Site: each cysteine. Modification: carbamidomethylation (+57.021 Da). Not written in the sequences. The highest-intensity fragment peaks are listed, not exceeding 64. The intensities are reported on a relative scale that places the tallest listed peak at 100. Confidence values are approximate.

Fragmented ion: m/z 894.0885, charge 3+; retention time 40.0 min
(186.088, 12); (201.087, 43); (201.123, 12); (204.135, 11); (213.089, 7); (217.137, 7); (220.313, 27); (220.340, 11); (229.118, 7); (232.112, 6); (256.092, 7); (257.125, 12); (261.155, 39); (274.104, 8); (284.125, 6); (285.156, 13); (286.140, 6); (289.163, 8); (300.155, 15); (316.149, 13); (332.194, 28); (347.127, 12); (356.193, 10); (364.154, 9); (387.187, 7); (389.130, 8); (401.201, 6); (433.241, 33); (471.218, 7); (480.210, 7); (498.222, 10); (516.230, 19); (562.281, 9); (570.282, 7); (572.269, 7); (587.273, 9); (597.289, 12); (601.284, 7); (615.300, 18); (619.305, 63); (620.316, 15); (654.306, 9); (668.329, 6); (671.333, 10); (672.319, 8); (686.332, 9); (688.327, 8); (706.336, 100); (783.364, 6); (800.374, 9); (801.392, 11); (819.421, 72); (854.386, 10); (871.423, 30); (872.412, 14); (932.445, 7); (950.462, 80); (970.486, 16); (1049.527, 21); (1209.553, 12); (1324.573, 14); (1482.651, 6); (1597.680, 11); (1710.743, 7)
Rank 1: AEVTDVANAVLDGTDCVMLSGETAGGK 0.99
PTMs: only the fixed ones; Elemental formula: C109H182N30O44S2; Error: +2.6 ppm; Explained intensity: 81%; Bond coverage: 23 of 26; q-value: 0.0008; Precursor neutral mass: 2679.244 Da; Order not fixed by the main ion series: A1-E2, G13-T14, G26-K27
Ions assigned: int. AN at 186.088, b2 at 201.087, int. VT at 201.123, y2 at 204.135, int. EV at 229.118, int. DGT-H2O at 256.092, int. ANA at 257.125, y3 at 261.155, int. DGT at 274.104, int. VAN at 285.156, int. DVA at 286.140, b3 at 300.155, int. VTD at 316.149, y4 at 332.194, int. VANA at 356.193, int. TDVA at 387.187, int. DGTD at 389.130, b4 at 401.201, y5 at 433.241, b5-H2O at 498.222, b5 at 516.230, y6 at 562.281, b6-H2O at 597.289, y7-H2O at 601.284, b6 at 615.300, y7 at 619.305, b7-H2O at 668.329, b7 at 686.332, y8-H2O at 688.327, y8 at 706.336, b8-NH3 at 783.364, b8 at 800.374, y9 at 819.421, b9-NH3 at 854.386, b9 at 871.423, y10-H2O at 932.445, y10 at 950.462, b10 at 970.486, y11 at 1049.527, y12 at 1209.553, y13 at 1324.573, y15 at 1482.651, y16 at 1597.680, y17 at 1710.743

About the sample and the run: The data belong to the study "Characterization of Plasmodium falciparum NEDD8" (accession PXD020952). The sample originates from Plasmodium falciparum D10. Sample details: strain: D10; material: asexual erythrocytic stage parasites (saponin-isolated); treatment: anti-HA immunoprecipitation; medium: RPMI1640-albumax in human erythrocytes; time: asynchronous culture; extract: anti-HA immunoprecipitate, in-gel trypsin digest. The peptides result from digestion with trypsin. Tandem mass spectra were obtained on Q Exactive HF by means of HCD fragmentation.